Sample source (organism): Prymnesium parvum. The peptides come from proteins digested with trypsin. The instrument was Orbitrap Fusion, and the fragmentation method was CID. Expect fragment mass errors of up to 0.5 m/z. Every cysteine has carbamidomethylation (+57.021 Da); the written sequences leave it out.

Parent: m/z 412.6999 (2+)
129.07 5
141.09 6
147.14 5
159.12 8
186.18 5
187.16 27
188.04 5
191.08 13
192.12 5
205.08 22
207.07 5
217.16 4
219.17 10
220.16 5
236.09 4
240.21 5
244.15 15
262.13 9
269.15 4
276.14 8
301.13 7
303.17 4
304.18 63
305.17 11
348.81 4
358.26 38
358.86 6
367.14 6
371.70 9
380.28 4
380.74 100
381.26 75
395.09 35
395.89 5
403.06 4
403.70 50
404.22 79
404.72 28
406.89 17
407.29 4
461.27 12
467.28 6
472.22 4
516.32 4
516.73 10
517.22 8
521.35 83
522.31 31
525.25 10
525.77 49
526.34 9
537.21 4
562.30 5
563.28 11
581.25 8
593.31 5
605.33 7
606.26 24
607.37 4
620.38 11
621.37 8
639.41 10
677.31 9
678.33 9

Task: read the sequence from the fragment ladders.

Charge 2+ and m/z 412.6999 put the neutral mass of the precursor at 823.385 Da.

y ladder from the C-terminus, baseline water + proton = 19.018:
y1 147.14: +128.12 = K/Q
y2 244.15: +97.01 = P
y3 358.26: +114.11 = N
y4 521.35: +163.09 = Y
y5 620.38: +99.03 = V
y6 677.31: +56.93 = G
Last y ion to whole peptide (MH+): 147.08 = a gap consistent with F, or M(+15.99)

b ladder as read from the N-terminus, with a proton (1.007) as the base:
b2 205.08: +204.07 = a gap, perhaps F + G, or G + M(+15.99)
b3 304.18: +99.10 = V
b4 467.28: +163.10 = Y
b5 581.25: +113.97 = N
b6 678.33: +97.08 = P
Last b ion to whole peptide (MH+, less water): 128.05 = K/Q

These singly charged ions give only part of the sequence: <gap 147.08>GVYNP(K/Q).

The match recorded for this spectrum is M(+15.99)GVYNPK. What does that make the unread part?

- M(+15.99): calculated 147.035, observed 147.08
The peptide's calculated mass is 823.390 Da.

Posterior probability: 99%
Fragment assignments:
- 147.14: y1
- 187.16: b2-H2O
- 205.08: b2
- 244.15: y2
- 276.14: a3
- 304.18: b3
- 358.26: y3
- 403.70: parent-H2O²⁺
- 467.28: b4
- 521.35: y4
- 522.31: y4+i
- 563.28: b5-H2O
- 581.25: b5
- 620.38: y5
- 677.31: y6
- 678.33: b6